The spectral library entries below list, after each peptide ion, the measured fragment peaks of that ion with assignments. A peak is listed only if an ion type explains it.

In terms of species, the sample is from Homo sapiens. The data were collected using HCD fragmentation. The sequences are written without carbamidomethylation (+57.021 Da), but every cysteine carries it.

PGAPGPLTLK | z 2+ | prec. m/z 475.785
127.09 8 a2
129.10 4 y1-H2O
130.09 5 y1-NH3
147.11 8 y1
155.08 74 b2
198.12 6 a3
226.12 47 b3
361.24 4 y3
363.23 7 y7^2+
365.21 5 internal PGPL
571.38 6 y5
628.40 18 y6
725.45 100 y7
796.49 8 y8
853.51 36 y9
Estimated confidence: confident, 99%

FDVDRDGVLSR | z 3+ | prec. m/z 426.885
112.09 2 imm(R-NH3)
120.08 100 imm(F)
129.10 7 internal GV-CO
157.10 3 internal GV
158.09 2 y1-NH3
175.12 20 y1
183.11 2 internal LS-H2O
187.11 7 internal DV-CO
201.12 2 internal LS
215.10 2 internal DV
235.11 11 a2
245.12 3 y2-NH3
262.15 6 y2
263.10 10 b2
270.18 2 internal GVL
375.23 13 y3
401.73 23 y7^2+
459.24 15 y8^2+
486.23 3 internal DVDR
508.78 87 y9^2+
531.32 12 y5
557.29 3 y10-H2O^2+
566.29 98 y10^2+
646.35 5 y6
Estimated confidence: confident, 99%

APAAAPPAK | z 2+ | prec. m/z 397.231
129.10 4 y1-H2O
130.09 4 y1-NH3
141.10 47 a2
143.08 3 internal AA
147.11 7 y1
169.10 46 b2
214.12 2 internal AAA
240.13 20 b3
266.15 6 internal APP
283.18 5 a4
311.17 15 b4
315.20 9 y3
337.19 4 internal AAPP
354.21 2 a5
361.71 100 y8^2+
382.21 4 b5
394.25 5 y4-H2O
408.23 4 internal PAAAP
412.26 74 y4
479.26 3 b6
483.29 20 y5
554.33 44 y6
576.31 5 b7
625.37 79 y7
722.42 7 y8
Estimated confidence: confident, 99%

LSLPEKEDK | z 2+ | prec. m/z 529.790
129.10 5 y1-H2O
130.09 3 y1-NH3
147.11 5 y1
173.13 16 a2
183.11 5 b2-H2O
183.15 1 internal LP-CO
199.11 2 internal PE-CO
201.12 20 b2
211.14 1 internal LP
227.10 5 internal PE
244.13 1 y2-H2O
262.14 9 y2
296.20 14 b3-H2O
355.20 7 internal PEK
364.18 4 y6-H2O^2+
373.19 27 y6^2+
391.18 4 y3
420.73 1 y7-H2O^2+
429.73 14 y7^2+
473.25 5 y8^2+
484.24 9 internal PEKE
501.26 2 y4-H2O
519.28 11 y4
599.26 12 internal PEKED
630.31 2 y5-H2O
648.31 7 y5
727.36 8 y6-H2O
745.37 100 y6
779.43 1 b7-H2O
840.44 1 y7-H2O
858.45 13 y7
912.47 2 b8
945.48 16 y8
Estimated confidence: confident, 99%

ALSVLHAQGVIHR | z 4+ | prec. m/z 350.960
110.07 42 imm(H)
156.59 5 y2^2+
157.13 89 a2
158.09 3 y1-NH3
159.11 100 internal SV-CO
173.13 4 internal LS-CO
175.12 44 y1
181.11 5 internal HA-CO
185.13 16 b2
187.11 23 internal SV
200.10 2 internal AQ
201.12 5 internal LS
209.10 17 internal HA
213.14 9 y3^2+
223.16 14 internal LH-CO
251.15 52 internal LH
295.15 7 y2-NH3
306.51 10 y8^3+
312.18 49 y2
322.19 16 internal LHA
337.16 3 internal HAQ
344.20 8 y9^3+
346.70 2 parent-NH3^4+
377.23 2 y10^3+
390.73 2 y7^2+
394.18 3 internal HAQG
406.24 3 y11^3+
408.24 3 y3-NH3
425.26 65 y3
437.25 12 internal SVLH
459.26 72 y8^2+
515.80 41 y9^2+
524.33 10 y4
565.33 11 y10^2+
581.35 39 y5
600.34 2 y11-NH3^2+
608.85 17 y11^2+
692.39 8 y6-NH3
709.41 42 y6
763.43 7 y7-NH3
780.45 96 y7
917.51 11 y8
Estimated confidence: confident, 99%